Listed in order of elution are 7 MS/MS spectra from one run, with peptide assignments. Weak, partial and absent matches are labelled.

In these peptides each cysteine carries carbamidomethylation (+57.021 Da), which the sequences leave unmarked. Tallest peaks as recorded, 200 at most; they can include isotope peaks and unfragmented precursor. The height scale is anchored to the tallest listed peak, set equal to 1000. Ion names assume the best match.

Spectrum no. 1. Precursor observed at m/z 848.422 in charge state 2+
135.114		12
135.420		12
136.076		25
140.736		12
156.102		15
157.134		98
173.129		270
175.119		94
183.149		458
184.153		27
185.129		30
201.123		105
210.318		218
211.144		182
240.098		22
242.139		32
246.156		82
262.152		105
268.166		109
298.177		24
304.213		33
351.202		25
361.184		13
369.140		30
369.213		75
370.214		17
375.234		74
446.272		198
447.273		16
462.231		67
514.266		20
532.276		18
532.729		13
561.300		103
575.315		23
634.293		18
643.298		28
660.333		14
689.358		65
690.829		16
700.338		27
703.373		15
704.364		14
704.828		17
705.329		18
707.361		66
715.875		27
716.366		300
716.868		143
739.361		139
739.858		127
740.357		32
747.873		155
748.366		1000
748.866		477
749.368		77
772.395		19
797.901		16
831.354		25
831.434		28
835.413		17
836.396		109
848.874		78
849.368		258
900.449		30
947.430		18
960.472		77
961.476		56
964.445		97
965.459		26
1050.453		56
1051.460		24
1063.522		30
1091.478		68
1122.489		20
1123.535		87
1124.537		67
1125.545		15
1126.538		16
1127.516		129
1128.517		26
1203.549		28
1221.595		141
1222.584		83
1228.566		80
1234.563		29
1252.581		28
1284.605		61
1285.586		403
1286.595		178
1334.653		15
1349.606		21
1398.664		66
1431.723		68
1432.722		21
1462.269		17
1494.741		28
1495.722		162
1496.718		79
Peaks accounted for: -
Putative IDs: no reliable match

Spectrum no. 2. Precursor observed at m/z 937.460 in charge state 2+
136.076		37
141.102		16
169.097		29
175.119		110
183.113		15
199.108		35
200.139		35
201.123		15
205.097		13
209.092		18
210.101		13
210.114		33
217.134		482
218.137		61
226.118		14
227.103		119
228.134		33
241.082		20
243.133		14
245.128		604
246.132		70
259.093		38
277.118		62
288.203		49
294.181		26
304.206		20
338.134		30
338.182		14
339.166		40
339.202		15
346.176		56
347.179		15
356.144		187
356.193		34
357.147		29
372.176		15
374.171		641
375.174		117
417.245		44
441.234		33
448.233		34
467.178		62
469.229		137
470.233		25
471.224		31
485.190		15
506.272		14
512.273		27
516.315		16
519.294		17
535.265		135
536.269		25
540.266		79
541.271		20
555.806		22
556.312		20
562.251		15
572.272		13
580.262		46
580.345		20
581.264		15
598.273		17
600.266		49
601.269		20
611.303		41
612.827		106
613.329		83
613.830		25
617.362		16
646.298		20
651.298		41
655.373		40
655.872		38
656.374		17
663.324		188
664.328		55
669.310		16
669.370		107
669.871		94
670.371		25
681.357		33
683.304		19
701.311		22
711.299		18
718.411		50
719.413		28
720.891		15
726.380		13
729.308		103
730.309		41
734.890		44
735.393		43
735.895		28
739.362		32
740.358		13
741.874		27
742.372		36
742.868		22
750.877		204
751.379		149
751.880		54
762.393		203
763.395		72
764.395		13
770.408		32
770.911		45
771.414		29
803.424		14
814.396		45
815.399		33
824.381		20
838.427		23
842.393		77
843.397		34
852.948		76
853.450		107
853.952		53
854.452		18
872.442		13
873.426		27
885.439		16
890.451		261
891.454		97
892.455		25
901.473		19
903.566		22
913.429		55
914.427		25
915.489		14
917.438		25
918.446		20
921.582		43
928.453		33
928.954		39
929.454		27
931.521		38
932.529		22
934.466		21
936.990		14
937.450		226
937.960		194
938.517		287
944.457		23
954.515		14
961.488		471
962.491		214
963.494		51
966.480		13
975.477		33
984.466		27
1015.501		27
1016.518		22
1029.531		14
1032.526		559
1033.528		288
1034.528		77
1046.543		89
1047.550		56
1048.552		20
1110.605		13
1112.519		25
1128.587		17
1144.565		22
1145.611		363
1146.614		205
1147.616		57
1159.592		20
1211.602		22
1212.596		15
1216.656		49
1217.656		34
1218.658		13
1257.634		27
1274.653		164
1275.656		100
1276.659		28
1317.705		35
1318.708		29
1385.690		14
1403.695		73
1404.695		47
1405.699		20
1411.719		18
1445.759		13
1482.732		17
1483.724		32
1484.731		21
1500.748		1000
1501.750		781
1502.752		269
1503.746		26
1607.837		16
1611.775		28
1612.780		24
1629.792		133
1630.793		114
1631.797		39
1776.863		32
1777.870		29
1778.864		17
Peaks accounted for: -
Putative IDs: unidentified

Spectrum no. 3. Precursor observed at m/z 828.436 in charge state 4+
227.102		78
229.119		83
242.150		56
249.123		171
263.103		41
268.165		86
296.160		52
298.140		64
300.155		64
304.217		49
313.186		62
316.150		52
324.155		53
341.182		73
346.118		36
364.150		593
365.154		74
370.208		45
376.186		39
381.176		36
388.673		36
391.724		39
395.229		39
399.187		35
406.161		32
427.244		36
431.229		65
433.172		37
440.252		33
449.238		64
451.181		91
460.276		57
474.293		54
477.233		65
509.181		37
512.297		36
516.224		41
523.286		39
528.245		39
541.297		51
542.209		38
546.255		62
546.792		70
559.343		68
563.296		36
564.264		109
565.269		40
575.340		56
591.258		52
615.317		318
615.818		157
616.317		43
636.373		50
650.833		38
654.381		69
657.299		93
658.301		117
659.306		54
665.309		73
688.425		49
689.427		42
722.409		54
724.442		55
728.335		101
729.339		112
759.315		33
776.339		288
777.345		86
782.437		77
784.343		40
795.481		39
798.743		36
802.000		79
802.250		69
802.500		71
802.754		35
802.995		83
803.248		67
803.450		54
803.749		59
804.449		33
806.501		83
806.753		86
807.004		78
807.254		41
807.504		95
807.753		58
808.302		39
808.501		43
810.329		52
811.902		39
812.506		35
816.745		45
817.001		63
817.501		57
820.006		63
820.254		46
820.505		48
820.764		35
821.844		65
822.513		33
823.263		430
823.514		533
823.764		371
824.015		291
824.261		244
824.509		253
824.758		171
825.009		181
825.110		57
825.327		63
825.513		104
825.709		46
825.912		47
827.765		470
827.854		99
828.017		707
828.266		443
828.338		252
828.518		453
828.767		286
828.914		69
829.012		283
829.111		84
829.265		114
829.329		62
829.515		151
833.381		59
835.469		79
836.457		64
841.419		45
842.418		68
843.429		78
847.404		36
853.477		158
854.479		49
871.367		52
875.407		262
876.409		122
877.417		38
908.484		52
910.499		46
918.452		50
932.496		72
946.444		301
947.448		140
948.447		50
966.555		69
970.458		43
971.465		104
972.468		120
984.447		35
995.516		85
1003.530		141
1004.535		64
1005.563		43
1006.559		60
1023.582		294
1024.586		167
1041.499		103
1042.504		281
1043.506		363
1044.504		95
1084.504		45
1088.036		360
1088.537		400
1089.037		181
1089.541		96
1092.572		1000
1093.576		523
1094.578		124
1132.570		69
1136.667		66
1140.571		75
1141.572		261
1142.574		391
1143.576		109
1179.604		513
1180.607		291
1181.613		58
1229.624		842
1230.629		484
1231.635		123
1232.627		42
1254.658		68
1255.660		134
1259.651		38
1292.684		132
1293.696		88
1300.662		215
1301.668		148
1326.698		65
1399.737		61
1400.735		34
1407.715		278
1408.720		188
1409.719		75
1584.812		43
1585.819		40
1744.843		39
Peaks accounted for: -
Putative IDs: no reliable match

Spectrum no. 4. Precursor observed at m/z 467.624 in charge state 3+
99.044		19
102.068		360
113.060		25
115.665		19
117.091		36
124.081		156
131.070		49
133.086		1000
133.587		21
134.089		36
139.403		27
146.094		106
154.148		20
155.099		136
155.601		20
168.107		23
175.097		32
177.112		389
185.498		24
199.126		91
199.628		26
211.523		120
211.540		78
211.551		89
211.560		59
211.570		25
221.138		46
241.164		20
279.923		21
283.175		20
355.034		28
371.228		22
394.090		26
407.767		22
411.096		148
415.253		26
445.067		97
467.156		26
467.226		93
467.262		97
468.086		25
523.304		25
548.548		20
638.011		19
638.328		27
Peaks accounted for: -
Putative IDs: unidentified

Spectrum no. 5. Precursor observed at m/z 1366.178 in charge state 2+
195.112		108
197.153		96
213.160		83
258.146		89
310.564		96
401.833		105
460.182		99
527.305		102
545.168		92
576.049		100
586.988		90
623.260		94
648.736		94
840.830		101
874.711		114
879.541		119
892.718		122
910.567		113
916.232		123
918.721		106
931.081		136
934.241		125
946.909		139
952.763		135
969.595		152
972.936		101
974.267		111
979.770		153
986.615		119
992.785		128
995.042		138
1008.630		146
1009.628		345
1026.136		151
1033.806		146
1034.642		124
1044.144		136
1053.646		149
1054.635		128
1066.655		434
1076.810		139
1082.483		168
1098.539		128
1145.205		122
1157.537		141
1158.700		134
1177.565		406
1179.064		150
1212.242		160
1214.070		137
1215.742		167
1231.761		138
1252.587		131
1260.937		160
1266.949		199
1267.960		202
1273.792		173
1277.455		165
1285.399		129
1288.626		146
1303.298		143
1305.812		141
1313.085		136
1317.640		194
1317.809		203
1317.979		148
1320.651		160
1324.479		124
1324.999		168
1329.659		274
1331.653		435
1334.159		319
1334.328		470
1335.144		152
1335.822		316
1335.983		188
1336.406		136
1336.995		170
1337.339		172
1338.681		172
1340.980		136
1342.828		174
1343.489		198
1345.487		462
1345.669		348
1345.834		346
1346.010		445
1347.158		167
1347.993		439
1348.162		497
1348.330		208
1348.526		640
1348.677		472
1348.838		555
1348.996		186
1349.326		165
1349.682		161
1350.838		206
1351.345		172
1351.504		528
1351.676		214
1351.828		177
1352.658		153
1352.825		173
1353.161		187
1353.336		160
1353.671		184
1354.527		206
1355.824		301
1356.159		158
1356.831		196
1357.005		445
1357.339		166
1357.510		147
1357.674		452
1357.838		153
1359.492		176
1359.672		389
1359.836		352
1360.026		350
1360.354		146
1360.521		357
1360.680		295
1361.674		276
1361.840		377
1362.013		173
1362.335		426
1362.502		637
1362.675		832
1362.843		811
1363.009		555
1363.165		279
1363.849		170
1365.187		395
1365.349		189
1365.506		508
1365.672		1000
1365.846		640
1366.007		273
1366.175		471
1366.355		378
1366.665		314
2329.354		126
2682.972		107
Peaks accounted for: -
Putative IDs: unidentified

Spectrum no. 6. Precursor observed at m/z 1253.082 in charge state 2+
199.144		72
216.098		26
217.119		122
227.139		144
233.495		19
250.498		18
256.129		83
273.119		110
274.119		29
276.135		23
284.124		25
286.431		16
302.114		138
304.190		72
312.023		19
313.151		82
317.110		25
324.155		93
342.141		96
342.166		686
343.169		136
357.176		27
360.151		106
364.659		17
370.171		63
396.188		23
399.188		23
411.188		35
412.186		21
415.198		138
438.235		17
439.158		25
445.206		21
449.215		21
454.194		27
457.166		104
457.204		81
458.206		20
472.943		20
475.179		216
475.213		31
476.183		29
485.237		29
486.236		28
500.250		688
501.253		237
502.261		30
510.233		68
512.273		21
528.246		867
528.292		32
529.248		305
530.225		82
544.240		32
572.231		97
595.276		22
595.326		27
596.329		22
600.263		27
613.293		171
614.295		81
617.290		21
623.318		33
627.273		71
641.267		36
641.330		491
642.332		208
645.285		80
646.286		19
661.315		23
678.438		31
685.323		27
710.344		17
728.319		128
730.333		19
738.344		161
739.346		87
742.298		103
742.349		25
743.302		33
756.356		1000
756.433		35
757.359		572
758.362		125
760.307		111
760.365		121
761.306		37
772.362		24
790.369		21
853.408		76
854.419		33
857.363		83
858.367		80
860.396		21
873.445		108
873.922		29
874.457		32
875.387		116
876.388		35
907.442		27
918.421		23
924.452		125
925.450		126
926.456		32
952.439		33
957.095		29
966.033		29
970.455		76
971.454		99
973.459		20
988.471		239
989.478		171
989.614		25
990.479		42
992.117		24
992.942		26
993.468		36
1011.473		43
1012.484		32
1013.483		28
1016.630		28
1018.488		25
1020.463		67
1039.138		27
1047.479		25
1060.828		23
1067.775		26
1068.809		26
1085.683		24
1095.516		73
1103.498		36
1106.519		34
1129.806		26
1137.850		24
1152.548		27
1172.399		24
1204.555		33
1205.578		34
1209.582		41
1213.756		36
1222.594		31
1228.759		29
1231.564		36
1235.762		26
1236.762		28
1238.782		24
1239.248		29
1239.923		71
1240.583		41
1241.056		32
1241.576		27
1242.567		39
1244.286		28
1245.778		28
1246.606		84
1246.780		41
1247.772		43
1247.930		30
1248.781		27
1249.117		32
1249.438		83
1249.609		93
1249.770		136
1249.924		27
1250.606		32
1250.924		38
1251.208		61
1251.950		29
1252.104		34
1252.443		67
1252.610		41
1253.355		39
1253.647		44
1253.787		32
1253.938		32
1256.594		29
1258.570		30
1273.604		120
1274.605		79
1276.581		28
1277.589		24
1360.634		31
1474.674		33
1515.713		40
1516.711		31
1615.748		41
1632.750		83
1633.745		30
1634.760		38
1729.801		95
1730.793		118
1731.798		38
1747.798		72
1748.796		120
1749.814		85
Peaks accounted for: -
Putative IDs: no reliable match

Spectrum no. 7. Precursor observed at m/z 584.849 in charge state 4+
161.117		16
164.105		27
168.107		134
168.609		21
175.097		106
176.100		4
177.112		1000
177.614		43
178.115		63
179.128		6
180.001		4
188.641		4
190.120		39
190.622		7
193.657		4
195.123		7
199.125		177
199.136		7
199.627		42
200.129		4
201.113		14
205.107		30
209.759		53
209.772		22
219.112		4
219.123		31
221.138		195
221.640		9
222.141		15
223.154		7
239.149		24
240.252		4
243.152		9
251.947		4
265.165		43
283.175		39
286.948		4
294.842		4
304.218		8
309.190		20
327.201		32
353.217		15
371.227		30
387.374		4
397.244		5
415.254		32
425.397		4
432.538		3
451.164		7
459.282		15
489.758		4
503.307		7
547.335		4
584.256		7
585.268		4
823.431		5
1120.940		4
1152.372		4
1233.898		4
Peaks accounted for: -
Putative IDs: no confident match

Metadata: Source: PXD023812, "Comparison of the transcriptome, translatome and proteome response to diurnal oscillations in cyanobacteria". Species of origin: Synechocystis sp. PCC 6803 substr. GT-I. The sample: strain: PCC 6803 substrain GT-I; material: cells; medium: BG-11; setting: turbidostat photobioreactor, artificial day-night light regime, 7% CO2. Digested with trypsin. Spectra were recorded on Q Exactive HF using HCD fragmentation.